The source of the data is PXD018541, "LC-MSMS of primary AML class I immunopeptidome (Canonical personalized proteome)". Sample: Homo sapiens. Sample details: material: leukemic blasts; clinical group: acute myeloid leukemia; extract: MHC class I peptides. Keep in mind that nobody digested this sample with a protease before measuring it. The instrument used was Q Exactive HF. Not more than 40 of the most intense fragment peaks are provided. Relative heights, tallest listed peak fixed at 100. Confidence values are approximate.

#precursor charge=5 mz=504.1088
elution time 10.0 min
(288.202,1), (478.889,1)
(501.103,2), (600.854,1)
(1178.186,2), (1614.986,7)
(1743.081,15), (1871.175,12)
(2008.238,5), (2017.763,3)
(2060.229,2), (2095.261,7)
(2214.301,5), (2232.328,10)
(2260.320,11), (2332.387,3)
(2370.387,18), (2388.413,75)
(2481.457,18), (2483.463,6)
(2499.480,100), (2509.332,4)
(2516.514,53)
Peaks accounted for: y13 (1614.99); y14 +K (1743.08); y15 +K (1871.18); y16 +H (2008.24); y17 +S (2095.26); y18 +H (2232.33); y20 +GV (2388.41); b20 (2370.39); y18-H2O (2214.30); precursor (2516.51)
Best candidate: KGVHSHKKKKIRTSPTFRRPK, very likely, 90%
Modifications: none
Elemental formula: C112H194N40O26
Source protein: Large ribosomal subunit protein uL23 (RPL23A, P62750)
Protein positions: 30-50
Order not fixed by the main ion series: G2-V3, K9-P20